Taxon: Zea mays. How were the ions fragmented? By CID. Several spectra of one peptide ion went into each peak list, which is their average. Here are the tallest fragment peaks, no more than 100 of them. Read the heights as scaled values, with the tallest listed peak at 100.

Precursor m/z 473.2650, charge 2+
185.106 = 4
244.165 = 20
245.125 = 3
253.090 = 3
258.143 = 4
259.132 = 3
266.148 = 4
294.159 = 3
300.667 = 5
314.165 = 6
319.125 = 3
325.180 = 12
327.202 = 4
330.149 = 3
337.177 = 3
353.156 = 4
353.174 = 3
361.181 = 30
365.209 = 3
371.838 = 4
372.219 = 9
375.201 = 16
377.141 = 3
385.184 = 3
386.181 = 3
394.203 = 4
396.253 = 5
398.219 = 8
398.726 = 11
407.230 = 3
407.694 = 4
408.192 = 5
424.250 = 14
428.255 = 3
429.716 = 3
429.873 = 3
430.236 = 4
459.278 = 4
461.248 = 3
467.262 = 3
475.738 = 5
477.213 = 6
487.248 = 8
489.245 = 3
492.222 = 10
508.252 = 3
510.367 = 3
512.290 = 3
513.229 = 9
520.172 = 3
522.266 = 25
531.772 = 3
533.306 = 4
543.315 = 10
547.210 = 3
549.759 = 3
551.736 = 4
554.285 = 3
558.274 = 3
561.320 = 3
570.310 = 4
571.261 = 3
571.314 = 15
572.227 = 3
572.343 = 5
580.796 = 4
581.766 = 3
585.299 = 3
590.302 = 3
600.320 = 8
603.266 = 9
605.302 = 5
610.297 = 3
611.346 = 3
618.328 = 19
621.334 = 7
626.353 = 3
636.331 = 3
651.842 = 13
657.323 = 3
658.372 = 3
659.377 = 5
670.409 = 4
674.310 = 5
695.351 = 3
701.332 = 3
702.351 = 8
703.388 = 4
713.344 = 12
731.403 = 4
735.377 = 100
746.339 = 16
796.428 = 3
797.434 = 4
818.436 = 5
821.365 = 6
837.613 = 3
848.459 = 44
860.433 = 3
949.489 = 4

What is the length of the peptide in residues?
Length: 8 residues.

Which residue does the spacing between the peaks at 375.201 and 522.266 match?
Difference 147.065, in line with phenylalanine (F) (residue mass 147.068).

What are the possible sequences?
PINVFMPK
Certainty: 0.99

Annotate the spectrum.
244.165 y2, 325.180 b3, 327.202 int. INV, 361.181 int. NVF, 375.201 y3, 396.253 a4, 407.230 b4-NH3, 424.250 b4, 492.222 int. NVFM, 522.266 y4, 543.315 a5, 554.285 b5-NH3, 571.314 b5, 621.334 y5, 702.351 b6, 735.377 y6, 848.459 y7

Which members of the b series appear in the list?
b3, b4, b5 and b6.

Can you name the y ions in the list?
y2, y3, y4, y5, y6 and y7.

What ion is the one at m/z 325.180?
m/z 325.180: b3, the first 3 residues (PIN), charge 1+.